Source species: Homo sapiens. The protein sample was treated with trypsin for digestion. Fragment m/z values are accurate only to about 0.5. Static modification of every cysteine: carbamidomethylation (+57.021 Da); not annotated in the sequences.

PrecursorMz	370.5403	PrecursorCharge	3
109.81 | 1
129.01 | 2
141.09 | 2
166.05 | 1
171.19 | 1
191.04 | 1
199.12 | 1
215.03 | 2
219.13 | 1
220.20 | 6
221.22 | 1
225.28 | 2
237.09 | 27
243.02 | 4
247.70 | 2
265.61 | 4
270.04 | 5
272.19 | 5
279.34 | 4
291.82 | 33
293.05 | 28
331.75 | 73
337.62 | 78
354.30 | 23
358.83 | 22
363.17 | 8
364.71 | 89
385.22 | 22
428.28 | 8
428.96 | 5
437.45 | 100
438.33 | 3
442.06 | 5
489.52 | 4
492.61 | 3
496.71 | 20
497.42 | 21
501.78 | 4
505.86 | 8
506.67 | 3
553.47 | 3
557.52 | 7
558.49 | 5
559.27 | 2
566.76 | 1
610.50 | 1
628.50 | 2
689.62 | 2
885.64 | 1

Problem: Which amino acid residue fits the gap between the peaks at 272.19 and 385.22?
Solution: The interval measures 113.03 and matches leucine or isoleucine (L/I), residue mass 113.08.

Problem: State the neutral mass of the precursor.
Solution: Result 1108.599 Da; calc: (m/z − 1.00728) × 3.

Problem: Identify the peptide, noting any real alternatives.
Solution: VHTSKGDLPR (prob. 99%)

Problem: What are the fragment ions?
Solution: 237.09 b2; 272.19 y2; 279.34 y5++; 291.82 y8+++; 331.75 y9-H2O+++; 337.62 y9+++; 354.30 b7-H2O++; 363.17 b7++; 364.71 p-H2O+++; 385.22 y3; 428.28 y8-H2O++; 437.45 y8++; 496.71 y9-H2O++; 505.86 y9++; 553.47 b5; 557.52 y5